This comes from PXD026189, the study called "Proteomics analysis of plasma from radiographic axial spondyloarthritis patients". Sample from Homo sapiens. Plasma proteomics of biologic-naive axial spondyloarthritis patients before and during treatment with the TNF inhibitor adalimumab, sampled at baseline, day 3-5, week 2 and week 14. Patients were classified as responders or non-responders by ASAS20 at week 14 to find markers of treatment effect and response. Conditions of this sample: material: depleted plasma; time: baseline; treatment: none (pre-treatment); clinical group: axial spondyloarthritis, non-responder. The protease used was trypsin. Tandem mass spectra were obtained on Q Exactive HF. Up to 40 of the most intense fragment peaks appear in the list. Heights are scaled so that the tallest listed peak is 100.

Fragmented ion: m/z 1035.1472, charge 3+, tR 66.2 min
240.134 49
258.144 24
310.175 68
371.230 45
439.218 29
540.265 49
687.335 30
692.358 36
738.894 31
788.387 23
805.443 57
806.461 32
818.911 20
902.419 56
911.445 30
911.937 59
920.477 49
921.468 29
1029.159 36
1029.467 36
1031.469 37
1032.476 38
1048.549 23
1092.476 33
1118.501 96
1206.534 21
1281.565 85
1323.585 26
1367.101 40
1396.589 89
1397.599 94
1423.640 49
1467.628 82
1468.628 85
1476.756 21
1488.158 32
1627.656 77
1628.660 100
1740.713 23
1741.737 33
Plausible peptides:
1. KELSSFIDKGQ[Deamidated]ELC[Carbamidomethyl]ADYSENTFTEYK	0.90
Calculated monoisotopic mass: 3102.4016 Da; Error: +5.9 ppm; Matched intensity: 91%; Cleavages seen: 21 of 25; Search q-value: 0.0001; Protein match: Vitamin D-binding protein (GC, P02774)
Assignments:
240.134  b2-18
258.144  b2
310.175  y2
371.230  b3
439.218  y3
540.265  y4
687.335  y5
692.358  b6
738.894  b13(2+)
788.387  y6
805.443  b7
818.911  b14(2+)
902.419  y7
911.937  b16(2+)
920.477  b8
1029.467  prec-17(3+)
1031.469  y8
1032.476  y8 M+1
1048.549  b9
1092.476  y18(2+)
1118.501  y9
1206.534  y20(2+)
1281.565  y10
1323.585  y22(2+)
1367.101  y23(2+)
1396.589  y11
1397.599  b24(2+)
1423.640  y24(2+)
1467.628  y12
1468.628  y12 M+1
1476.756  b13
1488.158  y25(2+)
1627.656  y13
1628.660  y13 M+1
1740.713  y14